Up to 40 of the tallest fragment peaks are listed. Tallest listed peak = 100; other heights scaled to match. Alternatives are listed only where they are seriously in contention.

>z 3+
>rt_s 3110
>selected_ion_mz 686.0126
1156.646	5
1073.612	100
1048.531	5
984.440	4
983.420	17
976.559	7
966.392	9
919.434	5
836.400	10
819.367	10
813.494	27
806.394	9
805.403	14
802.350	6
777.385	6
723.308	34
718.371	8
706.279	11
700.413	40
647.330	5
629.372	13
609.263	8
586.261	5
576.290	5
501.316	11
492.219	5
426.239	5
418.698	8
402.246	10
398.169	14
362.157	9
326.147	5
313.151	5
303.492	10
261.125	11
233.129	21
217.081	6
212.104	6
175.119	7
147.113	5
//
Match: PNGEPNNLM[+15.9949]PYIAQVAVGR
ID confidence: near certain
Modified residues: oxidation on M9
Monoisotopic mass: 2055.0208 Da
Mass error: -2.3 ppm
Intensity explained: 72%
Protein match: UDP-glucose 4-epimerase (Gale, Q9W0P5)
Residues: 202-220
Precursor neutral mass: 2055.016 Da
Termini: one end was not made by the enzyme
Marked peaks: 175.119 [y1] | 212.104 [b2] | 261.125 [internal LM[+15.9949]] | 326.147 [internal PNN] | 398.169 [b4] | 402.246 [y4] | 501.316 [y5] | 609.263 [b6] | 629.372 [y6] | 700.413 [y7] | 706.279 [b7-NH3] | 723.308 [b7] | 813.494 [y8] | 819.367 [b8-NH3] | 836.400 [b8] | 919.434 [b9-CH4SO] | 966.392 [b9-NH3] | 976.559 [y9] | 983.420 [b9] | 1073.612 [y10] | 1156.646 [y11-CH4SO]

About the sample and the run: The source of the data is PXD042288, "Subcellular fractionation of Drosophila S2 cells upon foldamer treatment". Sample organism: Drosophila melanogaster. Sample details: material: cultured cells; medium: Schneider's Drosophila medium; time: 48 h. Proteins were proteolysed with trypsin. These are HCD spectra acquired on Q Exactive HF.